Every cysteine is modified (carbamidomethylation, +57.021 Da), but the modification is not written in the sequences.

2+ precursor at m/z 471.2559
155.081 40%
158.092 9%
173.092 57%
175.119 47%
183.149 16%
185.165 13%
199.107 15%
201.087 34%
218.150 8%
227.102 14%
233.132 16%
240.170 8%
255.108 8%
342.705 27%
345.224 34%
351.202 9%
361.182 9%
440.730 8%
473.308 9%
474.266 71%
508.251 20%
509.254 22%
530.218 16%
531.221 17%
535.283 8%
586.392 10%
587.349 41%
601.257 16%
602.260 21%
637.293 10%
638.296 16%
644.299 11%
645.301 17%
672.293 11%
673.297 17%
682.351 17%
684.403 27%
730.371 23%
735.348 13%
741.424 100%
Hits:
1) AEGPIEAVR (99%)
Chemical formula: C40H68N12O14
Calculated monoisotopic mass: 940.4978 Da
Mass error: -0.6 ppm
Share of listed intensity explained: 55%
Source protein: ABC transporter, ATP-binding protein (SPO2672, Q5LQ24)
Protein positions: 241-249
Taxon: Ruegeria pomeroyi
Measured neutral mass: 940.497 Da
Order not fixed by the main ion series: A1-E2, A7-V8
Explained peaks:
ion	m/z
y7	741.424
y4	474.266
a2	173.092
y1	175.119
y5	587.349
internal-GP	155.081
b2	201.087
y3	345.224
y6(2+)	342.705
y6	684.403
y1-NH3	158.092

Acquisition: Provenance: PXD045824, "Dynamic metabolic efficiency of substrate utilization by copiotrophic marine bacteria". Organisms in this study: Alteromonas macleodii and Ruegeria pomeroyi DSS-3. The protease used was trypsin. Acquisition was done on Orbitrap Fusion.